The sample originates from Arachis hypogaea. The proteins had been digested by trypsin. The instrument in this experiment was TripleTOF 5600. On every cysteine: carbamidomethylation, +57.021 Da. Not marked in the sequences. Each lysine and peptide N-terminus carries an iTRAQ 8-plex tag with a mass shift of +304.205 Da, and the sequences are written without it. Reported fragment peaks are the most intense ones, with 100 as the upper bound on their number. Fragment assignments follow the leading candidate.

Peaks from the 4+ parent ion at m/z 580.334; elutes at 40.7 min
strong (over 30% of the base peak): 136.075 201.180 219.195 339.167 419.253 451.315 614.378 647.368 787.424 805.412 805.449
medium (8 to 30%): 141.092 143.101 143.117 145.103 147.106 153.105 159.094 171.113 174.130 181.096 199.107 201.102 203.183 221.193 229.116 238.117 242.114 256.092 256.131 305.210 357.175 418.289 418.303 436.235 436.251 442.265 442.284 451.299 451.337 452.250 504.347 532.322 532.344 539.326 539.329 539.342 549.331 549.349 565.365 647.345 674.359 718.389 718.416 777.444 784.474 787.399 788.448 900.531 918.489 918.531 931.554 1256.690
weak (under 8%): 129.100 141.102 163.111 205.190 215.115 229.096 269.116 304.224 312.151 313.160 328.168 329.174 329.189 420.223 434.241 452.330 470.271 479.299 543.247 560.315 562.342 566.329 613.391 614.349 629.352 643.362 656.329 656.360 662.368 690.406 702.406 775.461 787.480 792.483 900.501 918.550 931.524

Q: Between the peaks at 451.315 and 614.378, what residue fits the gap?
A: Observed 163.063, residue mass 163.063, matched to tyrosine (Y).

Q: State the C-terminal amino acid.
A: K = lysine.

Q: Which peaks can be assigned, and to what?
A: y1 at 451.315 | y2 at 614.378 | y4 at 784.474 | y5 at 931.554 | b1 at 419.253 | b2 at 532.344 | b3 at 647.368 | b4 at 718.416 | b5 at 805.449 | b6 at 918.531 | b3-H2O at 629.352 | b5-H2O at 787.424 | b6-H2O at 900.501 | b10-H2O at 1256.690 | a2 at 504.347 | a4 at 690.406 | a5 at 777.444 | int(PTG-H2O) at 238.117 | int(PTG) at 256.131 | int(PTGT) at 357.175 | Y immonium at 136.075

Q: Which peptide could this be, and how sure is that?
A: NIDASIPTGTIFGIYK
Reliability: 0.99
Alternative assignments: none in contention

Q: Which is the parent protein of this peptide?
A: fructose-bisphosphatase (Ahy_B03g063337, A0A444ZWW0), residues 123 to 138.

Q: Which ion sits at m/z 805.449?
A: It is b5 at m/z 805.449: the first 5 residues (NIDAS), charge 1+.

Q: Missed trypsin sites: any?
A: The peptide contains none.